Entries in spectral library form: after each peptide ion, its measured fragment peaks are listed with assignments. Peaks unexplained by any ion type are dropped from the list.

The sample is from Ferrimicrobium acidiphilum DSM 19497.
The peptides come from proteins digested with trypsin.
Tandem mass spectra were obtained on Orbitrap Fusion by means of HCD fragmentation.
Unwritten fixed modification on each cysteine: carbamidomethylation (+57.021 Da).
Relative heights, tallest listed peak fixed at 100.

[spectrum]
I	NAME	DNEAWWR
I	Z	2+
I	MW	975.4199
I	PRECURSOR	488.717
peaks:
102.055,19.3 Imm-E
159.092,18.3 Imm-W
175.119,46.6 y1
202.083,9.5 a2
212.067,11.2 b2-H2O
213.051,15.0 b2-NH3
230.077,36.7 b2
342.094,25.7 b3-NH3
359.121,11.4 b3
361.199,55.8 y2
413.132,13.7 b4-NH3
547.280,100.0 y3
618.317,77.2 y4
747.361,57.3 y5
Reliability: 0.99

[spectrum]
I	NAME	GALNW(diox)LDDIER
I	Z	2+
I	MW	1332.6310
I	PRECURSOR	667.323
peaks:
129.066,4.5 b2
175.119,18.3 y1
228.134,12.6 internal-LN
242.149,10.1 b3
243.134,6.5 internal-IE
304.163,14.0 y2
333.119,10.9 internal-NW(diox)
356.196,9.0 b4
417.247,20.5 y3
446.205,9.4 internal-LNW(diox)
532.274,26.3 y4
557.236,5.0 b5-NH3
603.295,7.7 y9^2+
647.302,86.0 y5
760.386,78.1 y6
961.431,35.0 y7-NH3
978.458,51.5 y7
1075.471,21.7 y8-NH3
1092.497,100.0 y8
1205.581,12.2 y9
Reliability: 0.90